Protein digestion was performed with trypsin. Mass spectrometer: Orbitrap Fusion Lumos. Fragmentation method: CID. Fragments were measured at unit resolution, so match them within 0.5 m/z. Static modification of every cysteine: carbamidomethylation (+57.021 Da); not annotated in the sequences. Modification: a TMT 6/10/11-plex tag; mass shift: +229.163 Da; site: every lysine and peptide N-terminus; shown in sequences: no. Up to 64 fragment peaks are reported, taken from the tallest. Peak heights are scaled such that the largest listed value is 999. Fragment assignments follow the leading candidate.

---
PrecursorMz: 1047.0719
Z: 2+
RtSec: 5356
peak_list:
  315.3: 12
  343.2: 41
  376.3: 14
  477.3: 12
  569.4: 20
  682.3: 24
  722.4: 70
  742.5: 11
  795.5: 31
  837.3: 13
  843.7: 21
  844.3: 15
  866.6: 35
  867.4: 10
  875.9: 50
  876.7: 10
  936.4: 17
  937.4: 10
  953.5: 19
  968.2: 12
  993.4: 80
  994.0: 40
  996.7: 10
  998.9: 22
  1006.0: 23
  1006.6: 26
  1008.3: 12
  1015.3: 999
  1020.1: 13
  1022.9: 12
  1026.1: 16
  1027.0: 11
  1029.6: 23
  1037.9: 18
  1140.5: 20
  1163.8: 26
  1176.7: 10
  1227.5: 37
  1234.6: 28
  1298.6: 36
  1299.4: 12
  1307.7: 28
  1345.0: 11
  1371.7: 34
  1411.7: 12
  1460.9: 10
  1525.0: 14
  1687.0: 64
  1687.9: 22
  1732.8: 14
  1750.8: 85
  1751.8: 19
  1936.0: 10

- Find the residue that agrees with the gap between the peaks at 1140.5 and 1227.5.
  Delta = 87.0; match: serine (S) (residue mass 87.0).

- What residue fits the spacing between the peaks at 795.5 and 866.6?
  They sit 71.1 apart, and that matches alanine (A) (residue mass 71.0).

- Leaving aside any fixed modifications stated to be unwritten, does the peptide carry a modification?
  Yes. Present: oxidation on M9.

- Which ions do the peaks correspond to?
  1750.8: y(14), 993.4: b(8)-NH3, 722.4: y(4), 875.9: y(14)^2, 343.2: b(1), 1227.5: y(9), 1298.6: y(10), 866.6: b(6), 1371.7: b(11), 795.5: b(5), 682.3: b(4), 1140.5: y(8), 1751.8: y(14) 13C, 376.3: y(1), 1732.8: y(14)-H2O, 315.3: a(1), 477.3: y(2), 1299.4: y(10) 13C, 867.4: b(6) 13C

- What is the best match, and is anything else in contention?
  {"IPELLASGM(ox)VDNMTK": "secure, 99%"}